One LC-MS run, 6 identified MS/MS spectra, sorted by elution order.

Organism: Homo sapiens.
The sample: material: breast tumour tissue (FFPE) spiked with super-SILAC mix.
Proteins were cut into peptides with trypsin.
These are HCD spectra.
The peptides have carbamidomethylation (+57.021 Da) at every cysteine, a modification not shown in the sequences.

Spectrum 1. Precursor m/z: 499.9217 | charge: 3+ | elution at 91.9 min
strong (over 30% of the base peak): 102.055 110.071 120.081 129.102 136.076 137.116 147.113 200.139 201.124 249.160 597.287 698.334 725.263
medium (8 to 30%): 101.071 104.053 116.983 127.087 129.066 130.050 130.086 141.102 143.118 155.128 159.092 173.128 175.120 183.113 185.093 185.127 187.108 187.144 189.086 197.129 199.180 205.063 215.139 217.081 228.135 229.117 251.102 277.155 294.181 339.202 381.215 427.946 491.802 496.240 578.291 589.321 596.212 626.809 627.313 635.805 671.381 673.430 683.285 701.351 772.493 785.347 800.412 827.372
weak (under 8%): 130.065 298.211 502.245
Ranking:
* NLKVTDETTDSFK, probability 99%
Mods: none
Intensity explained: 43%
Organism: Homo sapiens
Peaks accounted for: y1-H2O at 129.102, imm(E) at 102.055, y5 at 597.287, imm(F) at 120.081, a2 at 200.139, y1 at 147.113, y6 at 698.334, y4 at 496.240, y1-NH3 at 130.086, y3 at 381.215, y2 at 294.181, b2 at 228.135, y2-NH3 at 277.155, y11++ at 635.805, b7 at 800.412, y11-H2O++ M+1 at 627.313, y11-H2O++ at 626.809, y7 at 827.372, b3-NH3 at 339.202

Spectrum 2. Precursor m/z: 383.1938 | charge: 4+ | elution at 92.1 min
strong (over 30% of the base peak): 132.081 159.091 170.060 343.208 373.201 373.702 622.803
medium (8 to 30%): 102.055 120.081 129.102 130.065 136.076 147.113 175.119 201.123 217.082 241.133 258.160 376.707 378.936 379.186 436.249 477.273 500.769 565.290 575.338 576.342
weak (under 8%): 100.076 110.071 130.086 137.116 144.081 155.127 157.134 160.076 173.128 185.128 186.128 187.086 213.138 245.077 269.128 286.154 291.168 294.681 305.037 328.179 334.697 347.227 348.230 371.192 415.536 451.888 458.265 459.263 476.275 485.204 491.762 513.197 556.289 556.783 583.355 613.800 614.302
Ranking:
* WVDEEWPKRER, probability 99%
Mods: none
Intensity explained: 47%
Organism: Homo sapiens
Peaks accounted for: imm(W) at 159.091, y5++ at 343.208, y9++ at 622.803, y6++ at 436.249, imm(E) at 102.055, y7++ at 500.769, a2 at 258.160, y8++ at 565.290, precursor-NH3++++ at 378.936, y1 at 175.119, precursor-NH3++++ M+1 at 379.186, int(DE-CO) at 217.082, int(DE) at 245.077, y7-H2O++ at 491.762, b2 at 286.154, y6+++ at 291.168, y9+++ at 415.536, y5-NH3++ at 334.697, y8-H2O++ at 556.289, b9++ M+1 at 614.302, y4++ at 294.681, b9++ at 613.800

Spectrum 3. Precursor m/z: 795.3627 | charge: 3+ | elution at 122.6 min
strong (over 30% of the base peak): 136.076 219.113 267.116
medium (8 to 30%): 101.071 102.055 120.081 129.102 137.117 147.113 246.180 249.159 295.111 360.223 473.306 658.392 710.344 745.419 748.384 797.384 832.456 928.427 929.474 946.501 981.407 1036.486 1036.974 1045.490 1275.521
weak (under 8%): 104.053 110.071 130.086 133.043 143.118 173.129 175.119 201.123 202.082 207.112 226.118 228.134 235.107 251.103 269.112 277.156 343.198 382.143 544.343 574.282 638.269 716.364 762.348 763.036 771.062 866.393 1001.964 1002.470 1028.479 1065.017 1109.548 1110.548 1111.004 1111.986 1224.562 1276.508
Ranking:
* YMSFTDKSAEDYNSSNALNVK, probability 99%
Mods: none
Intensity explained: 70%
Organism: Homo sapiens
Peaks accounted for: imm(Y) at 136.076, a2 at 267.116, y19++ at 1045.490, y8 at 832.456, b2 at 295.111, y9 at 946.501, imm(F) at 120.081, y19-NH3++ at 1036.974, y1-H2O at 129.102, y7 at 745.419, y3 at 360.223, y1 at 147.113, y6 at 658.392, y2 at 246.180, y4 at 473.306, imm(E) at 102.055, y17++ at 928.427, b11 at 1275.521, y9-NH3 at 929.474, y19-H2O++ at 1036.486, b3 at 382.143, y5 at 544.343, y18++ M+1 at 1002.470, y10 M+1 at 1110.548, imm(M) at 104.053, y1-NH3 at 130.086, y11 at 1224.562, y10 at 1109.548, int(NS) at 202.082, int(LN) at 228.134, y20++ at 1111.004, b11++ at 638.269, int(SF) at 235.107, int(SF-CO) at 207.112, y18++ at 1001.964, y3-NH3 at 343.198

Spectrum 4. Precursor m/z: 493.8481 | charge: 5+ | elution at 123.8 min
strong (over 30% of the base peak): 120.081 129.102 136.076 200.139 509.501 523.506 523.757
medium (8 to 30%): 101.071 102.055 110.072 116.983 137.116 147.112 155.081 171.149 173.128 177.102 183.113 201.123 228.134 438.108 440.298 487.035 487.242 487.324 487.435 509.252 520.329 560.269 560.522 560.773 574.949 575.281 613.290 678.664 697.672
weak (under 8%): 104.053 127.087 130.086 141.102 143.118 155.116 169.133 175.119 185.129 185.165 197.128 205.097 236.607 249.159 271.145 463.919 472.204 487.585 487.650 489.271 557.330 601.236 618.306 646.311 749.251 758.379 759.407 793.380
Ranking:
* NLFGPVDHEELTRDLEKHCR, probability 90%
Mods: only the fixed ones
Intensity explained: 33%
Organism: Homo sapiens
Peaks accounted for: imm(F) at 120.081, a2 at 200.139, y17+++ at 697.672, imm(E) at 102.055, y16+++ at 678.664, imm(H) at 110.072, y13+++ M+1 at 575.281, y14+++ at 613.290, b2 at 228.134, y13+++ at 574.949, y3++ at 236.607, y15+++ at 646.311, y1 at 175.119, y3 at 472.204, y12++ at 793.380

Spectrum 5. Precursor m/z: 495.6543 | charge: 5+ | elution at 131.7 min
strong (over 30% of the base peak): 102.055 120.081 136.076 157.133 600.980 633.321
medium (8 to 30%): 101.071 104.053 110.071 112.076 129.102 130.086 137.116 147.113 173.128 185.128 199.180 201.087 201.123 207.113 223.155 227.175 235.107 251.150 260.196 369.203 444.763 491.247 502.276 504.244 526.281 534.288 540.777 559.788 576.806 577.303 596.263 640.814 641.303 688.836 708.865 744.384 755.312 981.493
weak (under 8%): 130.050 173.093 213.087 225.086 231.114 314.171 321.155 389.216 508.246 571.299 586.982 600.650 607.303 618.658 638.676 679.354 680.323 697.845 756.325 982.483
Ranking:
* ILNNGHAFNVEFDDSQDKAVLK, probability 90%
Mods: none
Intensity explained: 44%
Organism: Homo sapiens
Peaks accounted for: imm(F) at 120.081, imm(E) at 102.055, y11++ at 633.321, y1-H2O at 129.102, imm(H) at 110.071, a2 at 199.180, y10++ at 559.788, y1 at 147.113, b9++ at 491.247, b2 at 227.175, y9++ at 502.276, y1-NH3 at 130.086, y2 at 260.196, imm(Q) at 101.071, b10++ at 540.777, b9 at 981.493, y12-H2O++ at 688.836, y8++ at 444.763, y12++ at 697.845

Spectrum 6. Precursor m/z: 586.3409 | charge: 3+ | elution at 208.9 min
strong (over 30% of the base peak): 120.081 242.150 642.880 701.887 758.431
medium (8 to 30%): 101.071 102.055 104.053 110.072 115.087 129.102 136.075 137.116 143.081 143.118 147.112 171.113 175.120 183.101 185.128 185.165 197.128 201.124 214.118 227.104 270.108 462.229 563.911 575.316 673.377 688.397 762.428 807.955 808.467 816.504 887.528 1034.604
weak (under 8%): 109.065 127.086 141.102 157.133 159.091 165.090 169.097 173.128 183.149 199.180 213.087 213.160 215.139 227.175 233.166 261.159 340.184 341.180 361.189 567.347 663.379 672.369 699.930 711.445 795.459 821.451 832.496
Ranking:
* AAVIGPDVFAKLLSAER, probability 99%
Mods: none
Intensity explained: 59%
Organism: Homo sapiens
Peaks accounted for: y13++ at 701.887, y14++ at 758.431, b3 at 242.150, imm(F) at 120.081, y12++ at 673.377, b2 at 143.081, int(VI-CO) at 185.165, a2 at 115.087, y9 at 1034.604, y5 at 575.316, y1 at 175.120, imm(E) at 102.055, y6 at 688.397, y8 at 887.528, int(AV-CO) at 143.118, int(GPD) at 270.108, int(LS) at 201.124, y4 at 462.229, int(AV) at 171.113, y7 at 816.504, y15++ at 807.955, int(LS-CO) at 173.128, int(LL-CO) at 199.180, int(LL) at 227.175, int(VI) at 213.160, int(PD) at 213.087